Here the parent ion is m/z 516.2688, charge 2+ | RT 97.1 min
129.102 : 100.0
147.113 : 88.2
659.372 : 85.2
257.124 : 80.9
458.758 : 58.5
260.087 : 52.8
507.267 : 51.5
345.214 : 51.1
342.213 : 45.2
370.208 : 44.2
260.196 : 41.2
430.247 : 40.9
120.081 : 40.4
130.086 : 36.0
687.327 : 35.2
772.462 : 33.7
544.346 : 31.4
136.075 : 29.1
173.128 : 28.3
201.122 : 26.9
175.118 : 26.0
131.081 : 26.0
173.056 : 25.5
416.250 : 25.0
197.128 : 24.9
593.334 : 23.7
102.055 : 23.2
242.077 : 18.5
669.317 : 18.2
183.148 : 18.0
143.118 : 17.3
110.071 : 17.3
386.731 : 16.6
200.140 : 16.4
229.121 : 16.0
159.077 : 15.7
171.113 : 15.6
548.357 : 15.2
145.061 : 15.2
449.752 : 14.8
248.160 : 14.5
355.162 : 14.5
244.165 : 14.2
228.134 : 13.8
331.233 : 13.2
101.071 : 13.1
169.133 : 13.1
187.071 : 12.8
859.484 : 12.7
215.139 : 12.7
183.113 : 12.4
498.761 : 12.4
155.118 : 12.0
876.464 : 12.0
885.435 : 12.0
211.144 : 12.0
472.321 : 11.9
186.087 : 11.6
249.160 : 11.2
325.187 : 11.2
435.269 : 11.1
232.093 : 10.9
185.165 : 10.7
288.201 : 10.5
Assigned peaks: 147.113 is y1; 248.160 is y2; 345.214 is y3; 416.250 is y4; 544.346 is y5; 659.372 is y6; 772.462 is y7; 386.731 is y7++; 859.484 is y8; 430.247 is y8++; 458.758 is y9++; 173.056 is b2; 260.087 is b3; 687.327 is b7; 885.435 is b9; 129.102 is y1-H2O; 130.086 is y1-NH3; 449.752 is y9-H2O++; 242.077 is b3-H2O; 355.162 is b4-H2O; 669.317 is b7-H2O; 145.061 is a2; 232.093 is a3; 507.267 is prec-H2O++; 173.128 is internal SI-CO; 183.113 is internal SI-H2O; 200.140 is internal KA; 201.122 is internal SI
Suggested sequence: DGSIDKAPTK (99%)
Elemental formula: C43H74N12O17
Calculated mass: 1030.5295 Da
Mass error: -6.2 ppm
Cleavages seen: 9 of 9
Observed mass: 1030.523 Da
Peptide ends: one end was not made by the enzyme

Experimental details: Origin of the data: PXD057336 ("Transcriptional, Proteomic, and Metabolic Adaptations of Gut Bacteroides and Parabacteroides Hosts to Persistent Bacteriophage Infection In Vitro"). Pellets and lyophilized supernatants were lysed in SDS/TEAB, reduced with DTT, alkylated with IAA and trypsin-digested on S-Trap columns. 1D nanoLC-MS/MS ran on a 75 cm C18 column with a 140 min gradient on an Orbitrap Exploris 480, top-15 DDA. The peptides come from proteins digested with trypsin. Mass spectrometer: Orbitrap Exploris 480. Fragmentation method: HCD.